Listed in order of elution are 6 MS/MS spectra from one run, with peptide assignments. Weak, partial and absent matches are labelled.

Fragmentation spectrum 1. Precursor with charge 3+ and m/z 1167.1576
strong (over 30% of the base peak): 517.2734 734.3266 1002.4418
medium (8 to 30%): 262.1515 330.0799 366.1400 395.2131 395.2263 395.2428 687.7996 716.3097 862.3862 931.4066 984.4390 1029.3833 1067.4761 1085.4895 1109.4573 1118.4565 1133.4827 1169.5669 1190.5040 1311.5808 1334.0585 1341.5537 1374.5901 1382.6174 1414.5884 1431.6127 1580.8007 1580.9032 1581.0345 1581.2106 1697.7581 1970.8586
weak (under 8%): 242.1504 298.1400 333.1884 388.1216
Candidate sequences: {"LQGTSSHSADTPEASLDSGEGPSGMAS(ph)QGC(cam)PSASR": 0.99}
Modified residues: phosphorylation on S27 and carbamidomethylation on C30 | Theoretical neutral mass: 3498.4301 Da | Precursor error: +6.0 ppm
Fragment ions: 517.2734 = y5 | 1002.4418 = y10-98 | 734.3266 = y7 | 1374.5901 = y14-98 | 1085.4895 = b11 | 1431.6127 = y15-98 | 1414.5884 = y29-98^2+ | 1190.5040 = y12-98 | 984.4390 = b10 | 1029.3833 = y9 | 1067.4761 = b11-18 | 931.4066 = y9-98 | 1382.6174 = b14 | 687.7996 = y14-98^2+ | 1311.5808 = b13 | 716.3097 = y7-18 | 1697.7581 = b17 | 262.1515 = y2 | 862.3862 = y8 | 1970.8586 = b20 | 1133.4827 = y11-98 | 333.1884 = y3 | 298.1400 = int. PEA | 242.1504 = b2

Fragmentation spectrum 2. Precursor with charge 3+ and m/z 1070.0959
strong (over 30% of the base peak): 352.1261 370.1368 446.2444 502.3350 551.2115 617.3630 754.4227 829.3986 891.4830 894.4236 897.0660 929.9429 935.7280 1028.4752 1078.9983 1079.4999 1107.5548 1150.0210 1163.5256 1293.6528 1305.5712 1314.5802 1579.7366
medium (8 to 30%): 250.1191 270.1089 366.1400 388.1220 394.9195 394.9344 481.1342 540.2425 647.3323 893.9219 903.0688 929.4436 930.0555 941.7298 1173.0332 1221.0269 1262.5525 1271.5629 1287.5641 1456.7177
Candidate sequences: {"GTEPS(ph)TDGETS(ph)EAESNYSVSEHHDTILR": 0.45, "GT(ph)EPSTDGETS(ph)EAESNYSVSEHHDTILR": 0.25, "GTEPST(ph)DGETS(ph)EAESNYSVSEHHDTILR": 0.15, "none of these": 0.15}
Fragment ions under the best match: 1107.5548 = y9 | 754.4227 = y6 | 502.3350 = y4 | 1079.4999 = y19-98^2+ 13C | 891.4830 = y7 | 1028.4752 = y18-98^2+ | 829.3986 = y14^2+ | 1293.6528 = y11 | 894.4236 = y15^2+ 13C | 1078.9983 = y19-98^2+ | 446.2444 = y7^2+ | 617.3630 = y5 | 270.1089 = b3-18 | 1221.0269 = y21^2+ | 481.1342 = int. PS(ph)TD | 1456.7177 = y12 | 647.3323 = y11^2+ | 893.9219 = y15^2+ | 929.4436 = y16^2+

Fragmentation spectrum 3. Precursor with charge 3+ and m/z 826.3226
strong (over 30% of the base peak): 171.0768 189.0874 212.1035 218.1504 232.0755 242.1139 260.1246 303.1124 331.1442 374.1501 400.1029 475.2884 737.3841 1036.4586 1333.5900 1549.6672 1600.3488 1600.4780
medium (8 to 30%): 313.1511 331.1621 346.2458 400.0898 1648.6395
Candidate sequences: {"TSAAAC(cam)AVTDLS(ph)DDS(ph)DFDEKAK": 0.50, "TSAAAC(cam)AVT(ph)DLSDDS(ph)DFDEKAK": 0.30, "none of these": 0.20}
Fragment ions under the best match: 171.0768 = b2-18 | 242.1139 = b3-18 | 303.1124 = int. AAC(cam) | 189.0874 = b2 | 232.0755 = int. AC(cam) | 260.1246 = b3 | 737.3841 = y6 | 475.2884 = y4 | 374.1501 = int. AAAC(cam) | 1036.4586 = y9-98 | 331.1442 = int. C(cam)AV | 218.1504 = y2 | 313.1511 = b4-18 | 346.2458 = y3 | 331.1621 = b4

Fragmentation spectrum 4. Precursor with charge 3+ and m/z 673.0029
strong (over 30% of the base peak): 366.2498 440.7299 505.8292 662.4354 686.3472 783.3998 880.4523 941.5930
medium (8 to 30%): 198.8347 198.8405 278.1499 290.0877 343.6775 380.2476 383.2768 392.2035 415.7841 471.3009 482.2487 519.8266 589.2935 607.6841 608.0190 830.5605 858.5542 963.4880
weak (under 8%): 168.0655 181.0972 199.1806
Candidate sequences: {"LLRPLS(ph)PVT(ph)PPPPNSGSK": 0.90}
Modified residues: phosphorylation on S6 and phosphorylation on T9 | Theoretical neutral mass: 2015.9846 Da | Precursor error: +1.1 ppm
Fragment ions: 686.3472 = y7 | 783.3998 = y8 | 440.7299 = y9^2+ | 662.4354 = b6-98 | 880.4523 = y9 | 366.2498 = b3-17 | 383.2768 = b3 | 392.2035 = y8^2+ | 380.2476 = b7-98^2+ | 858.5542 = b8-98 | 589.2935 = y6 | 482.2487 = y10-98^2+ | 963.4880 = y10-98 | 343.6775 = y7^2+ | 199.1806 = a2

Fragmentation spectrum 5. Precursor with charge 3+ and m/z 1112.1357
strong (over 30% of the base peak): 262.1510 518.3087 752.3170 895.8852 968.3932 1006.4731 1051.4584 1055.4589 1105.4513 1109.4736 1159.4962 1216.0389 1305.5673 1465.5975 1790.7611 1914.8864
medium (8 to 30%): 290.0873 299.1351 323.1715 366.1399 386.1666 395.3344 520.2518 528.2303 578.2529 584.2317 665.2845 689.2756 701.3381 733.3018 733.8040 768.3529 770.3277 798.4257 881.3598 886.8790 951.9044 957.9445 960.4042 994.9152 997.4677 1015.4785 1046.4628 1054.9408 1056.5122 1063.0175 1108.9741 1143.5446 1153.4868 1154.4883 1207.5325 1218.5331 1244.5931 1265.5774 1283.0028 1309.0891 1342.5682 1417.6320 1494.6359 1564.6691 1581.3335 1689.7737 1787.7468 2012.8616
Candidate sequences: {"NTTSSESVLTDLS(ph)EPEVC(cam)SIHSESSGGSDSR": 0.99}
Modified residues: phosphorylation on S13 and carbamidomethylation on C18 | Theoretical neutral mass: 3333.3828 Da | Precursor error: +0.7 ppm
Fragment ions: 262.1510 = y2 | 1105.4513 = y11 | 968.3932 = y10 | 1159.4962 = y22-98^2+ | 1790.7611 = y17 | 895.8852 = y17^2+ | 1216.0389 = y23-98^2+ | 1465.5975 = y14 | 1051.4584 = y20-98^2+ | 752.3170 = y8 | 1109.4736 = y21-98^2+ 13C | 1305.5673 = y13 | 1309.0891 = y25-98^2+ | 1218.5331 = y12 | 386.1666 = b4-18 | 881.3598 = y9 | 994.9152 = y19-98^2+ | 578.2529 = y6 | 1108.9741 = y21-98^2+ | 665.2845 = y7 | 1564.6691 = y15 | 1265.5774 = y24-98^2+ | 960.4042 = y18^2+ | 886.8790 = y17-18^2+ | 689.2756 = b7-18 | 299.1351 = b3-18 | 733.8040 = y14^2+ 13C | 733.3018 = y14^2+

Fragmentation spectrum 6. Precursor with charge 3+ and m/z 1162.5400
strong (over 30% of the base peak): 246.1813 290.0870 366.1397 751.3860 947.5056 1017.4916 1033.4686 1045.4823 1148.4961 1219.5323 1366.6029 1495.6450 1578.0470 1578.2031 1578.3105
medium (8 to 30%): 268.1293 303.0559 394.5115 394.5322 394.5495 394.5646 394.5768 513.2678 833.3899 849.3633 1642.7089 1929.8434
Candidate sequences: {"APQAGS(ph)RTPVPSTVQANTFEFADAEEDDEVKV": 0.55, "APQAGSRT(ph)PVPSTVQANTFEFADAEEDDEVKV": 0.35}
Fragment ions under the best match: 1045.4823 = b10 | 751.3860 = b8-98 | 1366.6029 = y12 | 1033.4686 = y9 | 1017.4916 = a10 | 1148.4961 = y10 | 1495.6450 = y13 | 1219.5323 = y11 | 947.5056 = b10-98 | 246.1813 = y2 | 849.3633 = b8 | 1642.7089 = y14 | 833.3899 = y7 | 513.2678 = int. PSTVQ

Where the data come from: The sample analysed here came from Homo sapiens. HA-RelA U2OS lysates; anti-HA magnetic bead IP, RapiGest elution, trypsin digestion, TiO2 phosphopeptide enrichment; nanoLC C18 80 min gradient on Q Exactive HF, DDA top 10. Sample conditions: strain: U2OS; material: cells; genotype: stable HA-RelA expression; treatment: etoposide; dose: 50 µM; time: 30 min; medium: DMEM with 10% FBS; extract: anti-HA RelA immunoprecipitation, TiO2 phosphopeptide enrichment. The protease here was trypsin. Instrument and fragmentation method: Q Exactive HF, HCD.